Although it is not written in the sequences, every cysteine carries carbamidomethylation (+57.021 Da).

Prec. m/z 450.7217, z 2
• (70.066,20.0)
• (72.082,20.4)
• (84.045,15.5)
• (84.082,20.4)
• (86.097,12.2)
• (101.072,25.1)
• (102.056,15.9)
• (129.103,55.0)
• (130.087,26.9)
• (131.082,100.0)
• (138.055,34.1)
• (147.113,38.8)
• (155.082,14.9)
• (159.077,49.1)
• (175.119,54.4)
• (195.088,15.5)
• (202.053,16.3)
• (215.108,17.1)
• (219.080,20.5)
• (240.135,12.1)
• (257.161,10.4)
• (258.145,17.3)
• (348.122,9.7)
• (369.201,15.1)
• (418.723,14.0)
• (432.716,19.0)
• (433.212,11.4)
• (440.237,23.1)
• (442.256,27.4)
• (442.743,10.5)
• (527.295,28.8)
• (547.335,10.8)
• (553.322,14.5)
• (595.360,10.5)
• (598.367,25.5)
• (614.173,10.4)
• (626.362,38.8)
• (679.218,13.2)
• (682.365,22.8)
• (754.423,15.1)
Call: AM(ox)EIAGHR, near certain, 99%
Error: +0.6 ppm | Intensity explained: 25% | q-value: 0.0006 | Organism: Ectocarpus siliculosus | Neutral mass: 899.429 Da | Order not shown by the fragments: A1-M2, G6-H7
Fragment ions: {"175.12": "y1", "440.24": "y4", "682.37": "y6", "219.08": "b2", "102.06": "Imm-E", "84.05": "Imm-E-18", "369.20": "y3", "155.08": "b2-64", "553.32": "y5", "418.72": "prec-64^2", "86.10": "Imm-L/I", "348.12": "b3"}

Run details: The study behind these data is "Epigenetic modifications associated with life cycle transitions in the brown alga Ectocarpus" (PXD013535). Sample: Ectocarpus siliculosus. Conditions of this sample: strain: Ec32; material: histones from isolated nuclei; extract: acid-extracted histones, SDS-PAGE gel band, protease digest. The protease here was trypsin. Spectra were recorded on Q Exactive HF-X using HCD fragmentation.